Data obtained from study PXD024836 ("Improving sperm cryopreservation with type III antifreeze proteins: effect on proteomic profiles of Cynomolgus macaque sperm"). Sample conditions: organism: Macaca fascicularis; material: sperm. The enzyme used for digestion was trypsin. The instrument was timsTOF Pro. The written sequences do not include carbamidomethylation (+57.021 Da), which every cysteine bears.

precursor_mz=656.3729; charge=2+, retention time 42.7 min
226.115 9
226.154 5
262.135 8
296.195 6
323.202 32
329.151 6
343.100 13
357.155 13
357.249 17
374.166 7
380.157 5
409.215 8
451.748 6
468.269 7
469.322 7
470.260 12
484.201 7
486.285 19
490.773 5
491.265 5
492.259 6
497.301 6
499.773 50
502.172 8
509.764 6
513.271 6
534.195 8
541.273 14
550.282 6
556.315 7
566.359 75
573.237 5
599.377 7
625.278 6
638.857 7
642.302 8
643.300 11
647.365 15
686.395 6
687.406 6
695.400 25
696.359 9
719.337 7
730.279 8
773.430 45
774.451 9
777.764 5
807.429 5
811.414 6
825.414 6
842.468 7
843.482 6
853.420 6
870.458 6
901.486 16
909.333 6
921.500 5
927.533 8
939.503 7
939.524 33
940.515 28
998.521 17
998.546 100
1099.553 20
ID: LSIPQSSLEPLK
Chance of being right: 0.99
Modified residues: none; Precursor mass error: -10.1 ppm; Matched intensity: 38%; Cleavages seen: 8 of 11; Measured neutral mass: 1310.731 Da; Residues whose order the peaks leave open: L1-S2, P10-K12
Peak assignments:
357.25: y3
486.29: y4
599.38: y5
686.40: y6
773.43: y7
901.49: y8
998.55: y9
499.77: y9 2+
556.32: y10 2+
468.27: y4-H2O
490.77: y9-H2O 2+
491.27: y9-NH3 2+
296.20: b3-H2O
696.36: b7-NH3
647.37: precursor-H2O 2+
642.30: int(PQSSLE)